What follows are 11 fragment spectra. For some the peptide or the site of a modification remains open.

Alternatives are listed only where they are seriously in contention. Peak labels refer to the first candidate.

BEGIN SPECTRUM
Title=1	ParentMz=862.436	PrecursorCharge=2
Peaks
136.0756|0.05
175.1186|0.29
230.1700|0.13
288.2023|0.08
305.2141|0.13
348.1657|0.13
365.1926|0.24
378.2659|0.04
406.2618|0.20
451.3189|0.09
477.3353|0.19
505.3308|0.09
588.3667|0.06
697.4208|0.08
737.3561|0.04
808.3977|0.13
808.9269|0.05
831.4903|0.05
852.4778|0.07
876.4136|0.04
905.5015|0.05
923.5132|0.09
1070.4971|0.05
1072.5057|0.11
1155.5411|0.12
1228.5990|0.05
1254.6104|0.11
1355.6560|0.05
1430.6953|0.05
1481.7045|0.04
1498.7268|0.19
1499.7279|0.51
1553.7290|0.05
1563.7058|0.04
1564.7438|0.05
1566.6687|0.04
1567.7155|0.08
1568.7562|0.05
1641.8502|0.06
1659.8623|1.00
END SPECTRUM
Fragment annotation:
y1	175.1186
y2	365.1926
y6	737.3561
y7	808.3977
y9	1072.5057
b1	406.2618
b2	505.3308
y2-NH3	348.1657
y10-CH4SO	1155.5411
y11-CH4SO	1254.6104
b3-CH4SO	588.3667
b5-CH4SO	852.4778
b6-CH4SO	923.5132
a1	378.2659
a2	477.3353
Y immonium	136.0756
cleaved tag	305.2141
Putative peptide: [+304.2071]-TVM[+15.9949]YTAVGSEW[+3.9949]R
Assignment confidence: 90%
Other possibilities: -
Organism: Mus musculus | Neutral mass: 1722.857 Da

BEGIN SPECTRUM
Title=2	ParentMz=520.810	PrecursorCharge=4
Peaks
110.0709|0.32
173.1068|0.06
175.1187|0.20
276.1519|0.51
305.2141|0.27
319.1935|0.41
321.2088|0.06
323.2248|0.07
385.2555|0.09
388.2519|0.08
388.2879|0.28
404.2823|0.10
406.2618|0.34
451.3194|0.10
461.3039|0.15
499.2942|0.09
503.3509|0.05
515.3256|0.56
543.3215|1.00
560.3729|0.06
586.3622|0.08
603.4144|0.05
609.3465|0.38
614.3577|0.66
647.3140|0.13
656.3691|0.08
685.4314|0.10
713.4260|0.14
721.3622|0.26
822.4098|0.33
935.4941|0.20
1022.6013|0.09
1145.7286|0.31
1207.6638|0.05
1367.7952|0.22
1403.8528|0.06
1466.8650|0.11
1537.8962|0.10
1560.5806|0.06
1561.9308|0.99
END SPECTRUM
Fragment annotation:
y1	175.1187
y6	721.3622
y7	822.4098
y8	935.4941
y9	1367.7952
y10	1466.8650
y11	1537.8962
b1	406.2618
b2	543.3215
b3	614.3577
b4	713.4260
b5	1145.7286
y5-NH3	647.3140
a2	515.3256
a3	586.3622
a4	685.4314
internal AVK[+304.2071]	603.4144
H immonium	110.0709
cleaved tag	305.2141
Putative peptide: [+304.2071]-THAVK[+304.2071]LTGW[+31.9898]GTLR
Assignment confidence: 85%
Other possibilities: -
Organism: Mus musculus | Neutral mass: 2079.211 Da

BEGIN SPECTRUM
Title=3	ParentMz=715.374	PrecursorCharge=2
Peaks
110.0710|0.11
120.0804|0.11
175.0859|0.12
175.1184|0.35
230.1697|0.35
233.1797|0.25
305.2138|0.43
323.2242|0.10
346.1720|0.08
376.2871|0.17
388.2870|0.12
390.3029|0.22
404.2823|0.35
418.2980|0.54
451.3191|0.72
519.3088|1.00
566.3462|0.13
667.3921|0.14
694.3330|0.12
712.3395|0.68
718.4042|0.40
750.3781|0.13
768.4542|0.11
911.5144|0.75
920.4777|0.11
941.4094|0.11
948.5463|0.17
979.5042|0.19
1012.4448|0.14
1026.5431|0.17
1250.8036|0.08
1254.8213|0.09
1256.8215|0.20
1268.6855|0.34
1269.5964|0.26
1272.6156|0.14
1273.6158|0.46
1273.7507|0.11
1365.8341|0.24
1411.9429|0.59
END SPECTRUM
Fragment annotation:
y1	175.1184
y5	712.3395
y8	941.4094
y9	1012.4448
b1	418.2980
b5	718.4042
b6	920.4777
y3-NH3	346.1720
y5-H2O	694.3330
a1	390.3029
F immonium	120.0804
cleaved tag	305.2138
Putative peptide: [+304.2071]-LAGGDW[+15.9949]FTSR
Assignment confidence: 90%
Other possibilities: -
Organism: Mus musculus | Neutral mass: 1428.733 Da

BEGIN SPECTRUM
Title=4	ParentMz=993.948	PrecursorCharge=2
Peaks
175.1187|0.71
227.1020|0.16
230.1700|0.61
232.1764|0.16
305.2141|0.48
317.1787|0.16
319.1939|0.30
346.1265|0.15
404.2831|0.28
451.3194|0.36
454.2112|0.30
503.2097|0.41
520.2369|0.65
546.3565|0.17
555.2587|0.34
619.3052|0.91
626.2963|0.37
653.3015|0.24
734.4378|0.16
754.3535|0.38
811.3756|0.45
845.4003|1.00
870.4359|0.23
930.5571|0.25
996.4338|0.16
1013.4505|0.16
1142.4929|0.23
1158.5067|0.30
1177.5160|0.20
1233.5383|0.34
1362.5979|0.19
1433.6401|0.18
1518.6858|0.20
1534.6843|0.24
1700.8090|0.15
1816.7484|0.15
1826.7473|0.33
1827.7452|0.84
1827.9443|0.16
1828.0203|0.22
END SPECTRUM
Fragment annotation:
y1	175.1187
y4	520.2369
y5	619.3052
y7	845.4003
y10	1233.5383
b1	454.2112
b2	555.2587
b3	626.2963
b4	754.3535
b5	811.3756
b6	1013.4505
b7	1142.4929
y4-NH3	503.2097
y9-H2O	1158.5067
internal EP	227.1020
internal VPC[+45.9877]	346.1265
cleaved tag	305.2141
Putative peptide: [+304.2071]-C[+45.9877]TAQGW[+15.9949]EPEVPC[+45.9877]VR
Assignment confidence: 40%
Other possibilities: -
Neutral mass: 1985.881 Da

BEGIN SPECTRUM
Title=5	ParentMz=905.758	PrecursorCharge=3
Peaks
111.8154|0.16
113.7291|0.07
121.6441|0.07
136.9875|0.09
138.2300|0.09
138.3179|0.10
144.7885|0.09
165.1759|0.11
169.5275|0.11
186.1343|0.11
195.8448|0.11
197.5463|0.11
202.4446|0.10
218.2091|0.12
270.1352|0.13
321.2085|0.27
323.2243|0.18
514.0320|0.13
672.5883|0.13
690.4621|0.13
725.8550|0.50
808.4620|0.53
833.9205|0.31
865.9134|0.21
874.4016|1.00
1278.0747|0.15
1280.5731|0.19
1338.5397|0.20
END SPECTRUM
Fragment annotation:
y7	874.4016
b4	808.4620
Putative peptide: [+304.2071]-FQDLC[+45.9877]EGNGAPLSSAEDNGQRR with an M+1 precursor
Assignment confidence: 50%
Other possibilities: -
Neutral mass: 2714.252 Da (M+1 peak)

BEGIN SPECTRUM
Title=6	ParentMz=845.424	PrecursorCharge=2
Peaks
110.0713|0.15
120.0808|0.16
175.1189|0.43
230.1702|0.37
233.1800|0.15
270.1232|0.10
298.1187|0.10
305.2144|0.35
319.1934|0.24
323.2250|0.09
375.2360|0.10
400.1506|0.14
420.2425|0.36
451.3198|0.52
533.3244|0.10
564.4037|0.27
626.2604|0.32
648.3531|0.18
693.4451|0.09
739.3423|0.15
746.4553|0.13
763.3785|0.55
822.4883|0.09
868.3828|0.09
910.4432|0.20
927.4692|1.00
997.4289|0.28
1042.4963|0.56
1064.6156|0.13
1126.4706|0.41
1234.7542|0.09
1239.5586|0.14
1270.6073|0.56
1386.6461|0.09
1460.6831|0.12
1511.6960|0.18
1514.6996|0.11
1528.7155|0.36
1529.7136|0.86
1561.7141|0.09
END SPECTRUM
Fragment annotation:
y1	175.1189
y3	375.2360
y7	927.4692
y8	1042.4963
y10	1270.6073
b1	420.2425
b2	533.3244
b3	648.3531
b4	763.3785
b5	910.4432
F immonium	120.0808
cleaved tag	305.2144
Putative peptide: [+304.2071]-DLDDFQSW[+3.9949]LSR
Assignment confidence: 85%
Other possibilities: -
Organism: Mus musculus | Neutral mass: 1688.833 Da

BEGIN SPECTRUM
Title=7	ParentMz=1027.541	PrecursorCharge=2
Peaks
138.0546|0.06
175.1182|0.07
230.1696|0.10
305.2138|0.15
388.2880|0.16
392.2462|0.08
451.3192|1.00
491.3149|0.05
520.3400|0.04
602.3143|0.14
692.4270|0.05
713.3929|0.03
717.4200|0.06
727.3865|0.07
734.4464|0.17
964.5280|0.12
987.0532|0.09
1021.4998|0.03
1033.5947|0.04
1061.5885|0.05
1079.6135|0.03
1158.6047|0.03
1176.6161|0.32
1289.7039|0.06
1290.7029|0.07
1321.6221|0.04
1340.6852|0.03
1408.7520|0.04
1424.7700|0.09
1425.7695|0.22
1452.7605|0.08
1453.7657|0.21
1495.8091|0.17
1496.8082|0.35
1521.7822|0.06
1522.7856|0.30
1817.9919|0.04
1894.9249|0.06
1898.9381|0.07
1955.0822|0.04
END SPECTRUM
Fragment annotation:
y1	451.3192
b1	392.2462
b2	491.3149
b4	734.4464
b7	1061.5885
b8	1176.6161
b9	1289.7039
b10	1452.7605
b4-NH3	717.4200
b8-H2O	1158.6047
a7	1033.5947
a10	1424.7700
cleaved tag	305.2138
b9 isotope	1290.7029
a10 isotope	1425.7695
b10 isotope	1453.7657
Putative peptide: [+304.2071]-SVSRPTEDLYC[+45.9877]K[+304.2071] with an M+2 precursor
Assignment confidence: 85%
Other possibilities: -
Organism: Mus musculus | Neutral mass: 2053.067 Da (M+2 peak)

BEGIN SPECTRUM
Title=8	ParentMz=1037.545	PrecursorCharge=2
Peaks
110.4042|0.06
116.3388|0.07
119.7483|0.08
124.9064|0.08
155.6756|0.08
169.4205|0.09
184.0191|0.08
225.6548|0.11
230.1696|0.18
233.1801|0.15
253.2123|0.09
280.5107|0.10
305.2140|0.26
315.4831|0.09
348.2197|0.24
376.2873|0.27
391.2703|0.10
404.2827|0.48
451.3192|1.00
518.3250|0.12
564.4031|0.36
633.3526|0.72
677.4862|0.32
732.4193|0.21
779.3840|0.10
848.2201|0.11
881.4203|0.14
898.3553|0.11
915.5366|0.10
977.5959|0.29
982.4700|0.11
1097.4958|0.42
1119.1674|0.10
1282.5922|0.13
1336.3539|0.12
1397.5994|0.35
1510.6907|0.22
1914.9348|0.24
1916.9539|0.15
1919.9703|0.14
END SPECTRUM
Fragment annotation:
y1	451.3192
y2	564.4031
y3	677.4862
y6	977.5959
b1	404.2827
b2	518.3250
b3	633.3526
b4	732.4193
b5	881.4203
b6	982.4700
b7	1097.4958
b10	1397.5994
b11	1510.6907
a1	376.2873
cleaved tag	305.2140
Putative peptide: [+304.2071]-VNDVC[+45.9877]TN[+0.9840]GQDLIK[+304.2071]
Assignment confidence: 90%
Other possibilities: -
Organism: Mus musculus | Neutral mass: 2073.075 Da

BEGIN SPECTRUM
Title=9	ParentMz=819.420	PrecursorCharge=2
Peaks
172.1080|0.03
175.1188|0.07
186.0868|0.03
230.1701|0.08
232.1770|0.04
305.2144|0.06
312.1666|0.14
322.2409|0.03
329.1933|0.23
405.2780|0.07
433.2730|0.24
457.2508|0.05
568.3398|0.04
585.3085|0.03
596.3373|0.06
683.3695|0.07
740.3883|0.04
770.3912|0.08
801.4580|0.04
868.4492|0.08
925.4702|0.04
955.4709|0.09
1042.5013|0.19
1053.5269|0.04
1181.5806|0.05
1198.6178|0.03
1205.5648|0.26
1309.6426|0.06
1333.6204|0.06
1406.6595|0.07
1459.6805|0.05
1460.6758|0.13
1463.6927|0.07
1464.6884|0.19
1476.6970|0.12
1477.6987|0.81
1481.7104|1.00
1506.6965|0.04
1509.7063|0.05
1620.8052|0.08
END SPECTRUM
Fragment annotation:
y1	175.1188
y3	329.1933
y4	457.2508
y5	585.3085
y7	770.3912
y9	955.4709
y10	1042.5013
y11	1205.5648
b1	433.2730
b2	596.3373
b3	683.3695
b4	740.3883
b5	868.4492
b6	925.4702
b7	1053.5269
b8	1181.5806
b9	1309.6426
y3-NH3	312.1666
a1	405.2780
a2	568.3398
internal GQ	186.0868
cleaved tag	305.2144
Putative peptide: [+304.2071]-QYSGQGQQQPGR
Assignment confidence: 99%
Other possibilities: -
Organism: Mus musculus | Neutral mass: 1636.825 Da

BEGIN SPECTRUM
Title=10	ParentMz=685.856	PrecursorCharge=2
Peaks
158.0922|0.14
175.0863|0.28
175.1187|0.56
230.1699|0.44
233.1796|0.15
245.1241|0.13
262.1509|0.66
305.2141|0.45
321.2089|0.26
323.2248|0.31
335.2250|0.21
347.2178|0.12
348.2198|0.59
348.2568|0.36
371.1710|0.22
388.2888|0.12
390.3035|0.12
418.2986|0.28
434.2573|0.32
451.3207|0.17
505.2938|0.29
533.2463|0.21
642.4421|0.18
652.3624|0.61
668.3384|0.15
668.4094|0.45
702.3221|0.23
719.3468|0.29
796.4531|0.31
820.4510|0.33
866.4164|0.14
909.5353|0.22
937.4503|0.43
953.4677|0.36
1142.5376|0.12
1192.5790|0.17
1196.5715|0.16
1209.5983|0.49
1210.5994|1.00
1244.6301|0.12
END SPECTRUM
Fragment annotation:
y1	175.1187
y2	262.1509
y6	719.3468
y7	866.4164
y8	937.4503
b1	434.2573
b2	505.2938
b3	652.3624
b5	820.4510
y1-NH3	158.0922
y2-NH3	245.1241
y4-H2O	533.2463
y6-NH3	702.3221
internal PAW[+15.9949]	371.1710
cleaved tag	305.2141
Putative peptide: [+304.2071]-EAFPAW[+15.9949]SSR
Assignment confidence: 70%
Other possibilities: -
Neutral mass: 1369.697 Da

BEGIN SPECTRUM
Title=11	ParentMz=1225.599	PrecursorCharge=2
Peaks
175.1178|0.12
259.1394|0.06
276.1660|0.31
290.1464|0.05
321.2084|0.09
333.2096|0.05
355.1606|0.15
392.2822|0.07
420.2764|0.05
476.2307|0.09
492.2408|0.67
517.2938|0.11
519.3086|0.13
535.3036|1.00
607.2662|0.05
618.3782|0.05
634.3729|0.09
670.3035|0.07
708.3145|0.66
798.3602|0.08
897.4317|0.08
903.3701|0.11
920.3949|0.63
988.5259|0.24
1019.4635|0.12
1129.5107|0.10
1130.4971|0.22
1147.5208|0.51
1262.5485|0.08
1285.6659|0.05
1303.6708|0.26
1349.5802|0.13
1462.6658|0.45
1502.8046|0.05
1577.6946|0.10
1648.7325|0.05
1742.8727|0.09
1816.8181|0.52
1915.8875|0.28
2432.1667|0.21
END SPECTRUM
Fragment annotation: no ion series assigned
Putative peptide: none found
Neutral mass: 2449.183 Da

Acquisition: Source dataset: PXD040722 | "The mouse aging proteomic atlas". Taxonomy: Mus musculus. Cleaved with trypsin. Spectra from Orbitrap Fusion Lumos.